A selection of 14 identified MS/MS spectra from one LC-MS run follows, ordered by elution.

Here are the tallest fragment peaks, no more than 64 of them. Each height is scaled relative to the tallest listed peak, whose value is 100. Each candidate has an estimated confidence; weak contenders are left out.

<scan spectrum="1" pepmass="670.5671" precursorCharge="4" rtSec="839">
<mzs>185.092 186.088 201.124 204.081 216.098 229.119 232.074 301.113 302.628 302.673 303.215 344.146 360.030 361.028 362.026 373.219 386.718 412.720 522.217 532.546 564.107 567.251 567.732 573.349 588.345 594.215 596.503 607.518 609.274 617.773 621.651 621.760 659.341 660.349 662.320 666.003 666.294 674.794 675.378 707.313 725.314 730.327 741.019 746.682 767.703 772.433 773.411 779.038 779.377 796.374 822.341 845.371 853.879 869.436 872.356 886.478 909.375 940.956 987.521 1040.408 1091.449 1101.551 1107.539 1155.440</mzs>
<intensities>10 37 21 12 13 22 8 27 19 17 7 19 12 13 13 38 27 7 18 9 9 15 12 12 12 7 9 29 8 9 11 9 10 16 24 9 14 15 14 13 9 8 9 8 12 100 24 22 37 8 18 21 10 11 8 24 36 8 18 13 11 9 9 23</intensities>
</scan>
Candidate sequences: {"LDDPPSHHTSTSSNTNTNPSSKPTR selected as M+1": 0.90}
Elemental formula: C108H172N36O44; Calculated monoisotopic mass: 2677.2328 Da; Share of listed intensity explained: 37%; Bonds covered: 11 of 24; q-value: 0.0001; Observed mass: 2678.239 Da (M+1 peak)
Marked peaks: 201.124 (a2), 229.119 (b2), 344.146 (b3), 373.219 (y3), 386.718 (y7^2+), 588.345 (y5), 675.378 (y6), 746.682 (y21^3+), 772.433 (y7), 779.038 (y22^3+), 779.377 (y22^3+ iso1), 796.374 (y15^2+), 869.436 (y8-NH3), 886.478 (y8), 987.521 (y9), 1101.551 (y10)

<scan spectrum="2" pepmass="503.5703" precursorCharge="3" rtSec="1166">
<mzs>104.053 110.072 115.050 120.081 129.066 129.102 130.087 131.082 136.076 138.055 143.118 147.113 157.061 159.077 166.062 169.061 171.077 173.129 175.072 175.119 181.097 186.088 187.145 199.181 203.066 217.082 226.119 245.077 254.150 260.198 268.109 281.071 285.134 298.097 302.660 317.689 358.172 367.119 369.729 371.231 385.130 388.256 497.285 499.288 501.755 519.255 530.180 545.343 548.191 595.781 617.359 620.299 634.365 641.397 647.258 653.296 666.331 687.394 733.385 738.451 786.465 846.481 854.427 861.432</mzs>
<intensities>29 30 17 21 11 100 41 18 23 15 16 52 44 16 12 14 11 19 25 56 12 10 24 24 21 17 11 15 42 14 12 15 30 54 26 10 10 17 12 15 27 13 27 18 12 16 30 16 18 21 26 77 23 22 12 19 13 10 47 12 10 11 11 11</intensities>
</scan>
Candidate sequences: {"C[Carbamidomethyl]HSYVDETQQLK selected as M+1": 0.99}
Elemental formula: C63H98N18O23S; Calculated monoisotopic mass: 1506.6773 Da; Share of listed intensity explained: 35%; Bonds covered: 8 of 11; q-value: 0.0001; Source protein: LIM and senescent cell antigen containing (EmuJ_000195700, A0A087W0K2); Taxon: Echinococcus multilocularis; Observed mass: 1507.689 Da (M+1 peak)
Marked peaks: 110.072 (Imm-H), 129.102 (y1-H2O), 130.087 (y1-NH3), 136.076 (Imm-Y), 147.113 (y1), 260.198 (y2), 298.097 (b2), 358.172 (int. TQQ), 367.119 (b3-H2O), 371.231 (y3-NH3), 385.130 (b3), 388.256 (y3), 499.288 (y4-NH3), 530.180 (b4-H2O), 548.191 (b4), 617.359 (y5), 647.258 (b5), 861.432 (y7)

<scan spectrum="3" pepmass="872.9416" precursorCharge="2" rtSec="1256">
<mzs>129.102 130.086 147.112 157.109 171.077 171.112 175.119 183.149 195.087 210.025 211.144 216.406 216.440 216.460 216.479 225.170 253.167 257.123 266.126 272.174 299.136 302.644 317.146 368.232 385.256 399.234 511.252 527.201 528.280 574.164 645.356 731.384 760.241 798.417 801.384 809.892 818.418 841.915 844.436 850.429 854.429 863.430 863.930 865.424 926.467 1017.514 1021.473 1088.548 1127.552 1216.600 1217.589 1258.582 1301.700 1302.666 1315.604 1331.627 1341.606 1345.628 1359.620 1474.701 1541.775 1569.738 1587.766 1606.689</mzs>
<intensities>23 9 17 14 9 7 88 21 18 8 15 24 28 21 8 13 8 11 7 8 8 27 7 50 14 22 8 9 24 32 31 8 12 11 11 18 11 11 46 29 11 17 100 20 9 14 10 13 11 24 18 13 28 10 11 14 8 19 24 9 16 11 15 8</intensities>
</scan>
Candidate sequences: {"RLEEQAAQSGGMTPIR selected as M+1": 0.99}
Elemental formula: C71H122N24O25S; Calculated monoisotopic mass: 1742.8734 Da; Share of listed intensity explained: 53%; Bonds covered: 13 of 15; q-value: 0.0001; Source protein: Secretory carrier-associated membrane protein (EmuJ_001016100, A0A068YJU6); Taxon: Echinococcus multilocularis; Observed mass: 1743.869 Da (M+1 peak)
Marked peaks: 157.109 (y1-H2O), 175.119 (y1), 183.149 (int. PI-CO), 211.144 (int. PI), 253.167 (b2-NH3), 368.232 (y3-NH3), 385.256 (y3), 399.234 (b3), 511.252 (b4-NH3), 528.280 (b4), 731.384 (y7), 798.417 (b7), 801.384 (y8-NH3), 818.418 (y8), 863.430 (precursor-H2O^2+), 863.930 (precursor-NH3^2+), 926.467 (b8), 1017.514 (y10), 1088.548 (y11), 1127.552 (b11), 1216.600 (y12), 1258.582 (b12), 1331.627 (a13), 1341.606 (b13-H2O), 1345.628 (y13), 1359.620 (b13), 1474.701 (y14), 1541.775 (a15), 1569.738 (b15), 1587.766 (y15)

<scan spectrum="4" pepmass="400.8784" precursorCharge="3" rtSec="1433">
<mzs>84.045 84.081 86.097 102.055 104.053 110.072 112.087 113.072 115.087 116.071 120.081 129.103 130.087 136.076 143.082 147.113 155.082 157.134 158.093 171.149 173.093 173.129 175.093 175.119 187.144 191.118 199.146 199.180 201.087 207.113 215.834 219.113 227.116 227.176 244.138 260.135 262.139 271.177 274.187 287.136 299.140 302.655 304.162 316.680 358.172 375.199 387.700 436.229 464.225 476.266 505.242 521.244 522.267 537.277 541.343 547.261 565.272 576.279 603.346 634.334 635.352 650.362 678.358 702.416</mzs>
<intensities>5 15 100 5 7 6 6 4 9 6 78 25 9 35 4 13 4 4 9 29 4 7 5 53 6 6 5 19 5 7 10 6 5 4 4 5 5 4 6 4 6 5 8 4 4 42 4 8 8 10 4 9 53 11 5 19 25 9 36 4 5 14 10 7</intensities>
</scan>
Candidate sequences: {"SRGYTLFAER selected as M+1": 0.99}
Elemental formula: C53H82N16O16; Calculated monoisotopic mass: 1198.6095 Da; Share of listed intensity explained: 63%; Bonds covered: 7 of 9; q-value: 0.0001; Source protein: GCS light chain (EmuJ_000887650, A0A068YG87); Taxon: Echinococcus multilocularis; Observed mass: 1199.613 Da (M+1 peak)
Marked peaks: 84.045 (Imm-E-H2O), 86.097 (Imm-L/I), 102.055 (Imm-E), 112.087 (Imm-R-NH3), 120.081 (Imm-F), 136.076 (Imm-Y), 158.093 (y1-NH3), 173.093 (int. AE-CO), 175.119 (y1), 191.118 (int. FA-CO), 201.087 (int. AE), 219.113 (int. FA), 227.116 (b2-NH3), 244.138 (b2), 287.136 (y2-NH3), 304.162 (y2), 358.172 (y3-NH3), 375.199 (y3), 436.229 (a4), 464.225 (b4), 505.242 (y4-NH3), 522.267 (y4), 537.277 (a5), 547.261 (b5-H2O), 565.272 (b5), 635.352 (y5), 650.362 (a6), 678.358 (b6)

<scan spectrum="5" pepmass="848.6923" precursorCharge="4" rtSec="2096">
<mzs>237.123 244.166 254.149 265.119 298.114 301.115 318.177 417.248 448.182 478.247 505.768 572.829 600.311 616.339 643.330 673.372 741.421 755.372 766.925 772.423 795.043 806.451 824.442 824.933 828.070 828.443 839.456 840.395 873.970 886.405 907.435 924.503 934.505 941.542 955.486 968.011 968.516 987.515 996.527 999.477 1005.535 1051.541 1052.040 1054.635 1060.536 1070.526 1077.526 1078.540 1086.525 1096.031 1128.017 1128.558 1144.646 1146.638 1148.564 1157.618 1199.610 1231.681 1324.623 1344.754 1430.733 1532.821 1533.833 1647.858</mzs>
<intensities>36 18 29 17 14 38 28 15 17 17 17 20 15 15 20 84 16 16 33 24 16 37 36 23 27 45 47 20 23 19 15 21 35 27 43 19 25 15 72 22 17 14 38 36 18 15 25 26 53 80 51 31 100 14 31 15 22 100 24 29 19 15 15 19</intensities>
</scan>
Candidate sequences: {"TVENKPTGAGMLAQGSTVDSTISPIQGFRVEAK selected as M+2": 0.90}
Elemental formula: C145H241N41O50S; Calculated monoisotopic mass: 3388.7297 Da; Share of listed intensity explained: 45%; Bonds covered: 15 of 32; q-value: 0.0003; Source protein: Polymerase delta interacting protein 3 (EmuJ_000095500, A0A087VY09); Taxon: Echinococcus multilocularis; Observed mass: 3390.740 Da (M+2 peak)
Marked peaks: 478.247 (b10^2+), 572.829 (y10^2+), 600.311 (b12^2+), 616.339 (y11^2+), 766.925 (y14^2+), 806.451 (y7), 824.442 (y15^2+), 873.970 (y16^2+), 924.503 (y17^2+), 934.505 (y8), 955.486 (b10), 968.011 (y18^2+), 968.516 (y18^2+ iso1), 987.515 (y19-H2O^2+), 996.527 (y19^2+), 1051.541 (y20-H2O^2+), 1052.040 (y20-NH3^2+), 1060.536 (y20^2+), 1086.525 (b11), 1144.646 (y10), 1199.610 (b12), 1231.681 (y11), 1344.754 (y12), 1532.821 (y14), 1533.833 (y14 iso1), 1647.858 (y15)

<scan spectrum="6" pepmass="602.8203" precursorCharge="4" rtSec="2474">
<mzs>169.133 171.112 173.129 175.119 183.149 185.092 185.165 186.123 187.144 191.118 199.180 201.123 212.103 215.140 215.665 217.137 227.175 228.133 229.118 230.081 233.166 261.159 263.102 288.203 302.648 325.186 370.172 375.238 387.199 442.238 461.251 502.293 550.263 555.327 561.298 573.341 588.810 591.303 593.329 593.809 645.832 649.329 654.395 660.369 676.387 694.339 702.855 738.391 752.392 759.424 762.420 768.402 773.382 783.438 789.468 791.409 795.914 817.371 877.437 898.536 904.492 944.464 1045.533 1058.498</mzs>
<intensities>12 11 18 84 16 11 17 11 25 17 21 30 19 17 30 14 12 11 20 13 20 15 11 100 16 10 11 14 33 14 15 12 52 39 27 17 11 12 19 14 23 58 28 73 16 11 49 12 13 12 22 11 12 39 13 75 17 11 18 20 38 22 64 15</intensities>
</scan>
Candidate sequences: {"AFKNPLRDAYNNVIMSAVDLR selected as M+1": 0.99}
Elemental formula: C106H171N31O31S; Calculated monoisotopic mass: 2406.2478 Da; Share of listed intensity explained: 45%; Bonds covered: 10 of 20; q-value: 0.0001; Source protein: Annexin (EmuJ_000041300, A0A087VX61); Taxon: Echinococcus multilocularis; Observed mass: 2407.252 Da (M+1 peak)
Marked peaks: 171.112 (int. AV), 175.119 (y1), 191.118 (a2), 201.123 (int. DL-CO), 212.103 (int. NP), 229.118 (int. DL), 288.203 (y2), 325.186 (int. NPL), 387.199 (y7-H2O^2+), 461.251 (b4), 555.327 (y5-H2O), 573.341 (y5), 588.810 (b10^2+), 645.832 (b11^2+), 660.369 (y6), 694.339 (b12-NH3^2+), 702.855 (b12^2+), 752.392 (b13^2+), 791.409 (y7), 904.492 (y8)

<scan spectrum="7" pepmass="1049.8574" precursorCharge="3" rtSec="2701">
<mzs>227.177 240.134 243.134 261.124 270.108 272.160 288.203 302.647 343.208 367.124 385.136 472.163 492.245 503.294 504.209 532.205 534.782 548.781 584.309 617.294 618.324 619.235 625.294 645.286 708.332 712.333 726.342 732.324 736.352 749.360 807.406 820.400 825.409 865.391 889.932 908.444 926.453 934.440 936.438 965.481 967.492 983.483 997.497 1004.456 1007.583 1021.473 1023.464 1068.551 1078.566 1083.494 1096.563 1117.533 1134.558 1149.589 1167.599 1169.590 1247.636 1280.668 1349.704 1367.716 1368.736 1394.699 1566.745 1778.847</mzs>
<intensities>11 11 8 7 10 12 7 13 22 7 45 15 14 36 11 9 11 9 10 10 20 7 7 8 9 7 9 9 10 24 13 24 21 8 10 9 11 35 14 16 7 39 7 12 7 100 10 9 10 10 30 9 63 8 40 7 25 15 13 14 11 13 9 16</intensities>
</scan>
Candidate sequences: {"LTGHTDTVTGLALSPDGDFLLSNAMDNTLR selected as M+2": 0.99}
Elemental formula: C134H217N37O48S; Calculated monoisotopic mass: 3144.5397 Da; Share of listed intensity explained: 77%; Bonds covered: 21 of 29; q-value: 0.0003; Source protein: U5 small nuclear ribonucleoprotein 40 kDa protein (EmuJ_000472000, A0A068XZ51); Taxon: Echinococcus multilocularis; Observed mass: 3146.550 Da (M+2 peak)
Marked peaks: 227.177 (int. LL), 270.108 (int. PDG), 272.160 (b3), 288.203 (y2), 385.136 (int. PDGD), 492.245 (b10^2+), 503.294 (y4), 532.205 (int. PDGDF), 548.781 (b11^2+), 584.309 (b12^2+), 618.324 (y5), 625.294 (b6), 645.286 (int. PDGDFL), 708.332 (b7-H2O), 726.342 (b7), 749.360 (y6), 807.406 (b8-H2O), 820.400 (y7), 825.409 (b8), 889.932 (y16^2+), 908.444 (b9-H2O), 926.453 (b9), 934.440 (y8), 965.481 (b10-H2O), 983.483 (b10), 997.497 (b20-H2O^2+), 1004.456 (y9-NH3), 1021.473 (y9), 1078.566 (b11-H2O), 1096.563 (b11), 1117.533 (y10-NH3), 1134.558 (y10), 1149.589 (b12-H2O), 1167.599 (b12), 1247.636 (y11), 1280.668 (b13), 1349.704 (b14-H2O), 1367.716 (b14), 1394.699 (y12), 1566.745 (y14), 1778.847 (y16)

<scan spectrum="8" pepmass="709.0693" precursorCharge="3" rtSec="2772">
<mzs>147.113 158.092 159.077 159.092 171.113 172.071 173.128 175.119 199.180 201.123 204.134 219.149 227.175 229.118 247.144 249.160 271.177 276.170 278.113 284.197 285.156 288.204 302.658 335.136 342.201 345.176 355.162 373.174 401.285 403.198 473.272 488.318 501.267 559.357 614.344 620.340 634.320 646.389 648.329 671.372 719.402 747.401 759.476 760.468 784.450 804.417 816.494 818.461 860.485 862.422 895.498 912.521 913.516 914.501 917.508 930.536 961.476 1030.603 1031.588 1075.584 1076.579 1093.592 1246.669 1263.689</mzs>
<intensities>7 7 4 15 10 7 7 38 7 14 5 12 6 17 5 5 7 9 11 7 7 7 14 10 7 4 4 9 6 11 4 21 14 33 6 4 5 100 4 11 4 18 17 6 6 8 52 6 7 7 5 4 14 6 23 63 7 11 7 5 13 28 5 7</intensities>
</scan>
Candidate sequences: {"VFKSDGILGLYNGLSASLLR selected as M+2": 0.99}
Elemental formula: C97H159N25O28; Calculated monoisotopic mass: 2122.1786 Da; Share of listed intensity explained: 76%; Bonds covered: 15 of 19; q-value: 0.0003; Source protein: Mitochondrial substrate solute carrier (A0A068Y893); Taxon: Echinococcus multilocularis; Observed mass: 2124.186 Da (M+2 peak)
Marked peaks: 158.092 (y1-NH3), 159.077 (int. SA), 171.113 (int. GI), 172.071 (int. NG), 173.128 (int. LS-CO), 175.119 (y1), 199.180 (int. IL-CO), 201.123 (int. LS), 219.149 (a2), 227.175 (int. IL), 247.144 (b2), 271.177 (y2-NH3), 276.170 (int. FK), 278.113 (int. YN), 284.197 (int. GIL), 285.156 (int. NGL), 288.204 (y2), 335.136 (int. YNG), 373.174 (int. SDGI), 401.285 (y3), 488.318 (y4), 559.357 (y5), 634.320 (b6), 646.389 (y6), 747.401 (b7), 759.476 (y7), 816.494 (y8), 860.485 (b8), 912.521 (y9-H2O), 913.516 (y9-NH3), 917.508 (b9), 930.536 (y9), 1030.603 (b10), 1075.584 (y10-H2O), 1076.579 (y10-NH3), 1093.592 (y10), 1246.669 (y12-NH3), 1263.689 (y12)

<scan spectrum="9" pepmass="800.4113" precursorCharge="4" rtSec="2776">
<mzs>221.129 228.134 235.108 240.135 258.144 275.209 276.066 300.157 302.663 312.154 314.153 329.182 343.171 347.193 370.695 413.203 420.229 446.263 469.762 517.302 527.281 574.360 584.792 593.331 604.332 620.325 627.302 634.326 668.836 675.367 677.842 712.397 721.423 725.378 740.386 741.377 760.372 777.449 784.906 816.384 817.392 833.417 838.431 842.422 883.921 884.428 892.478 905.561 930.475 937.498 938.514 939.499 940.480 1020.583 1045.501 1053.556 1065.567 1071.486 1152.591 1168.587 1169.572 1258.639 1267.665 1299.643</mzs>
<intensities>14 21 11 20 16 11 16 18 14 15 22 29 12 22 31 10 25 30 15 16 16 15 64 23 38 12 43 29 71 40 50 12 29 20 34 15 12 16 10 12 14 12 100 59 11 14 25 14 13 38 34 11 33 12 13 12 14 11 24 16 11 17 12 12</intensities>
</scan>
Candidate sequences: {"ARDFHIVVDDVSITDLTFSQVYASAVEAK selected as M+2": 0.99}
Elemental formula: C143H222N36O47; Calculated monoisotopic mass: 3195.6088 Da; Share of listed intensity explained: 72%; Bonds covered: 21 of 28; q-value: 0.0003; Source protein: Prohibitin (EmuJ_000435200, A0A068XY19); Taxon: Echinococcus multilocularis; Observed mass: 3197.616 Da (M+2 peak)
Marked peaks: 228.134 (int. QV), 235.108 (int. FS), 240.135 (int. SAV-H2O), 258.144 (int. SAV), 300.157 (int. AVE), 314.153 (b5^2+), 329.182 (y3-H2O), 343.171 (b3), 347.193 (y3), 370.695 (b6^2+), 420.229 (b7^2+), 446.263 (y4), 469.762 (b8^2+), 517.302 (y5), 527.281 (b9^2+), 584.792 (b10^2+), 604.332 (y6), 627.302 (b5), 634.326 (b11^2+), 668.836 (b12-H2O^2+), 675.367 (y7), 677.842 (b12^2+), 725.378 (b13-H2O^2+), 740.386 (b6), 784.906 (b14^2+), 833.417 (b15-H2O^2+), 838.431 (y8), 842.422 (b15^2+), 937.498 (y9), 938.514 (b8), 940.480 (b17-H2O^2+), 1053.556 (b9), 1065.567 (y10), 1152.591 (y11), 1168.587 (b10), 1299.643 (y12)

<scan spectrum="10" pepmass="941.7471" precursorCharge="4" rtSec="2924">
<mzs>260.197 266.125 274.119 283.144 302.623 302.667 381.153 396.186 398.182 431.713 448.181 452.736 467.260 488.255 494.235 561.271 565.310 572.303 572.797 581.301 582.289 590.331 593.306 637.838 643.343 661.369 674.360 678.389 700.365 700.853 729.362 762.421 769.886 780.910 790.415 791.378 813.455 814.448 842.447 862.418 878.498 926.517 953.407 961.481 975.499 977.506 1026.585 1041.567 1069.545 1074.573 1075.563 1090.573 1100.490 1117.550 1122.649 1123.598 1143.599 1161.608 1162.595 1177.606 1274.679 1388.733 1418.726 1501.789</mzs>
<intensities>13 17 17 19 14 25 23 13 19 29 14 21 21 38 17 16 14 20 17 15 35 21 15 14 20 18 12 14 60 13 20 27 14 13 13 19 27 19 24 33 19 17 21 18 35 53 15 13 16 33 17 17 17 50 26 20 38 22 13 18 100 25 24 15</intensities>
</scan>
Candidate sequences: {"IPGAHASGVNAVSWAPAINADFILNPSLSQTAC[Carbamidomethyl]GLLK selected as M+3": 0.90}
Elemental formula: C168H266N46O50S; Calculated monoisotopic mass: 3759.9407 Da; Share of listed intensity explained: 50%; Bonds covered: 17 of 36; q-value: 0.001; Source protein: Protein SEC13 homolog (EmuJ_000149000, A0A087VZN6); Taxon: Echinococcus multilocularis; Observed mass: 3762.959 Da (M+3 peak)
Marked peaks: 260.197 (y2), 266.125 (int. GAH), 274.119 (int. SW), 448.181 (int. NADF), 452.736 (b10^2+), 467.260 (int. PAINA), 488.255 (b11^2+), 572.303 (b13-H2O^2+), 572.797 (b13-NH3^2+), 581.301 (b13^2+), 582.289 (int. PAINAD), 590.331 (y5), 637.838 (y12^2+), 661.369 (y6), 700.853 (b15-H2O^2+), 762.421 (y7), 790.415 (b9), 975.499 (b11), 977.506 (y9), 1074.573 (b12), 1090.573 (y10), 1123.598 (y21^2+), 1143.599 (b13-H2O), 1161.608 (b13), 1177.606 (y11), 1274.679 (y12), 1388.733 (y13), 1418.726 (b15), 1501.789 (y14)

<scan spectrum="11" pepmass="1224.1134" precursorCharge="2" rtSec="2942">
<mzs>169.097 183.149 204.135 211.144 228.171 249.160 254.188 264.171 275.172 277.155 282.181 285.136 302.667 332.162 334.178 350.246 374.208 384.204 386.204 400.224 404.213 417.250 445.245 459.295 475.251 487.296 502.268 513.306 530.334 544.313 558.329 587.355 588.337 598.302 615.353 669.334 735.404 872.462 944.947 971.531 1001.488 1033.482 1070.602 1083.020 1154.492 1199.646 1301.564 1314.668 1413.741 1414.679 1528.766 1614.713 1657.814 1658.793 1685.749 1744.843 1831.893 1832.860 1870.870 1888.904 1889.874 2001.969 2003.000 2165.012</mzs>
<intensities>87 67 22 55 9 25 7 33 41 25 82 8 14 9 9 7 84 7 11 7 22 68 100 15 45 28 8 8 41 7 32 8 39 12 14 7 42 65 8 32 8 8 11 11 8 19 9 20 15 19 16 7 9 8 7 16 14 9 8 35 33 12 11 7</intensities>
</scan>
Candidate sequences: {"APIYLGSSEDVDEVVHFLAEAGK selected as M+1": 0.99}
Elemental formula: C110H168N26O37; Calculated monoisotopic mass: 2445.2064 Da; Share of listed intensity explained: 86%; Bonds covered: 20 of 22; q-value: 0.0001; Observed mass: 2446.212 Da (M+1 peak)
Marked peaks: 169.097 (b2), 183.149 (int. PI-CO), 204.135 (y2), 211.144 (int. PI), 249.160 (int. IY-CO), 254.188 (a3), 264.171 (b3-H2O), 275.172 (y3), 277.155 (int. IY), 282.181 (b3), 285.136 (int. HF), 334.178 (int. YLG), 374.208 (int. PIY), 384.204 (int. VHF), 386.204 (y4-H2O), 404.213 (y4), 417.250 (a4), 445.245 (b4), 475.251 (y5), 487.296 (int. PIYL), 530.334 (a5), 544.313 (int. PIYLG), 558.329 (b5), 587.355 (a6), 588.337 (y6), 615.353 (b6), 735.404 (y7), 872.462 (y8), 944.947 (y18^2+), 971.531 (y9), 1001.488 (y19^2+), 1033.482 (b10), 1070.602 (y10), 1083.020 (y20^2+), 1199.646 (y11), 1314.668 (y12), 1413.741 (y13), 1528.766 (y14), 1657.814 (y15), 1744.843 (y16), 1831.893 (y17), 1870.870 (y18-H2O), 1888.904 (y18), 2001.969 (y19)

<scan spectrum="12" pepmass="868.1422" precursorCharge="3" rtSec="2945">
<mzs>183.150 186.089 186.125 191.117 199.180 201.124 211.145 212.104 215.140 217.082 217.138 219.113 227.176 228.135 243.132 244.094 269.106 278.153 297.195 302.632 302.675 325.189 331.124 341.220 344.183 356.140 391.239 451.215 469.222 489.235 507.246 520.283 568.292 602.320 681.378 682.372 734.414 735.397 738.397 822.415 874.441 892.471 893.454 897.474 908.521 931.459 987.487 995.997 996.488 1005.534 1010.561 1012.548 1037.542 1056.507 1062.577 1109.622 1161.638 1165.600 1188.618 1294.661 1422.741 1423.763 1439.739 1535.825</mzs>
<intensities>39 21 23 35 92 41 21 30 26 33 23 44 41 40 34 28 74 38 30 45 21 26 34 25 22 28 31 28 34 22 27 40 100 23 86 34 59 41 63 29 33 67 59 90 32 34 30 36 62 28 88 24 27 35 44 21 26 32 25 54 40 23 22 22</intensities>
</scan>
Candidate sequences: {"MHSLVIGPGLGVSENVLYTIEIMK selected as M+2": 0.90}
Elemental formula: C117H194N28O34S2; Calculated monoisotopic mass: 2599.3754 Da; Share of listed intensity explained: 45%; Bonds covered: 16 of 23; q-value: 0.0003; Source protein: ATP-dependent (S)-NAD(P)H-hydrate dehydratase (EmuJ_000434000, A0A068XXG3); Taxon: Echinococcus multilocularis; Observed mass: 2601.405 Da (M+2 peak)
Marked peaks: 212.104 (int. GPG), 228.135 (int. GLG), 269.106 (b2), 278.153 (y2), 325.189 (int. IGPG), 331.124 (int. SEN), 344.183 (int. TIE), 356.140 (b3), 391.239 (y3), 451.215 (b4-H2O), 469.222 (b4), 507.246 (int. YTIE), 520.283 (y4), 568.292 (b5), 681.378 (b6), 734.414 (y6), 738.397 (b7), 892.471 (b9), 897.474 (y7), 1010.561 (y8), 1062.577 (b11), 1109.622 (y9), 1161.638 (b12), 1439.739 (y12)

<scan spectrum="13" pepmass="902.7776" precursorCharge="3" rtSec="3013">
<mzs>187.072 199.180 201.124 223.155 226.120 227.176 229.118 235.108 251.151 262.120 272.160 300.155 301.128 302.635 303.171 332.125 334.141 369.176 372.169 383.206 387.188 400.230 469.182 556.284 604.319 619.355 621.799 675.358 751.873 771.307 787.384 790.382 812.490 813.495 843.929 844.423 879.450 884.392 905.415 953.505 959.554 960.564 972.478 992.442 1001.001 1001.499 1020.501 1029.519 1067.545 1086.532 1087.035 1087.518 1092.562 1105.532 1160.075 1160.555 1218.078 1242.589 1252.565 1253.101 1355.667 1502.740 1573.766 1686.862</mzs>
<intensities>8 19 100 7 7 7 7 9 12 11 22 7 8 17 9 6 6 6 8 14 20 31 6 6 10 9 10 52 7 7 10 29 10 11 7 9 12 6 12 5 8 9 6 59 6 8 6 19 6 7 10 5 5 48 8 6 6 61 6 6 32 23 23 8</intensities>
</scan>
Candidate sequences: {"SLADFNGGWALAFLHLSDDAGFPQR selected as M+1": 0.95}
Elemental formula: C124H177N33O36; Calculated monoisotopic mass: 2704.3034 Da; Share of listed intensity explained: 80%; Bonds covered: 20 of 24; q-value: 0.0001; Source protein: Alpha-galactosidase (EmuJ_000340400, A0A068XVE2); Taxon: Echinococcus multilocularis; Observed mass: 2705.311 Da (M+1 peak)
Marked peaks: 187.072 (int. AD), 201.124 (b2), 223.155 (int. LH-CO), 226.120 (int. PQ), 251.151 (int. LH), 262.120 (int. FN), 272.160 (b3), 300.155 (int. LAD), 301.128 (int. GGW), 334.141 (int. ADF), 369.176 (b4-H2O), 372.169 (int. GGWA), 383.206 (y3-NH3), 387.188 (b4), 400.230 (y3), 604.319 (y5), 621.799 (y11^2+), 675.358 (y6), 751.873 (y13^2+), 787.384 (y14^2+), 790.382 (y7), 843.929 (y15^2+), 879.450 (y16^2+), 905.415 (y8), 972.478 (y17^2+), 992.442 (y9), 1001.001 (y18^2+), 1001.499 (y18^2+ iso1), 1020.501 (y19-H2O^2+), 1029.519 (y19^2+), 1086.532 (y20^2+), 1087.035 (y20^2+ iso1), 1087.518 (y10-H2O), 1105.532 (y10), 1160.075 (y21^2+), 1242.589 (y11), 1253.101 (y23^2+), 1355.667 (y12), 1502.740 (y13), 1573.766 (y14), 1686.862 (y15)

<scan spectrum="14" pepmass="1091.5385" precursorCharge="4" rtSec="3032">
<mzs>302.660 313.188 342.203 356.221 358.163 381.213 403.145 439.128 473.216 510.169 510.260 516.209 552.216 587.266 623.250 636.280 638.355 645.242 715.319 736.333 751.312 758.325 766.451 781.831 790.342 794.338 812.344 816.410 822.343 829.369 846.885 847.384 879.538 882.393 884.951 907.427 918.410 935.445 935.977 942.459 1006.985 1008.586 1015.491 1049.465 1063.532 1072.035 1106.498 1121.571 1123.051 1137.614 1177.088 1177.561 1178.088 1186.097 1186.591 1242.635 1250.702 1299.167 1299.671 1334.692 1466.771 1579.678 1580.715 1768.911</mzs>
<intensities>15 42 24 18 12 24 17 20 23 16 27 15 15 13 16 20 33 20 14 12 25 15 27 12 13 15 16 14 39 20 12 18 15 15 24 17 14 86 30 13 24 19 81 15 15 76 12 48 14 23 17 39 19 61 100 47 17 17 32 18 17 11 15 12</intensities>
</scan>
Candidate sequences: {"AQLC[Carbamidomethyl]YDAINGAGTDELALIEVIC[Carbamidomethyl]TSTNSEIEELKKEYAK selected as M+3": 0.99}
Elemental formula: C187H303N47O68S2; Calculated monoisotopic mass: 4359.1138 Da; Share of listed intensity explained: 77%; Bonds covered: 26 of 38; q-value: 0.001; Source protein: Annexin (EmuJ_000041200, A0A087VWP5); Taxon: Echinococcus multilocularis; Observed mass: 4362.125 Da (M+3 peak)
Marked peaks: 313.188 (b3), 342.203 (int. IEV), 356.221 (int. LIE), 358.163 (int. DEL), 381.213 (y3), 403.145 (int. GTDE), 439.128 (int. C[Carbamidomethyl]YD), 473.216 (b4), 510.169 (int. C[Carbamidomethyl]YDA), 510.260 (y4), 552.216 (int. LC[Carbamidomethyl]YD), 636.280 (b5), 638.355 (y5), 751.312 (b6), 766.451 (y6), 822.343 (b7), 879.538 (y7), 884.951 (y15^2+), 918.410 (b8-NH3), 935.445 (b8), 1006.985 (y17-NH3^2+), 1008.586 (y8), 1015.491 (y17^2+), 1049.465 (b9), 1063.532 (y18-NH3^2+), 1072.035 (y18^2+), 1106.498 (b10), 1121.571 (y19^2+), 1137.614 (y9), 1177.088 (y20-H2O^2+), 1177.561 (y20-NH3^2+), 1186.097 (y20^2+), 1186.591 (y20^2+ iso1), 1242.635 (y21^2+), 1250.702 (y10), 1299.167 (y22^2+), 1299.671 (y22^2+ iso1), 1334.692 (y23^2+), 1466.771 (y12), 1579.678 (b15), 1768.911 (y15)

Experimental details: Taxonomy: Echinococcus multilocularis. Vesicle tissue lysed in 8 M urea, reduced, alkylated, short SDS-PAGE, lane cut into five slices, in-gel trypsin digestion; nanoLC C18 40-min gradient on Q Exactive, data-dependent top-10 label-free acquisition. Experimental condition: material: metacestode vesicle tissue; method: nanoLC C18, Q Exactive, data-dependent label-free. Protein digestion was performed with trypsin. Ion dissociation was performed by HCD.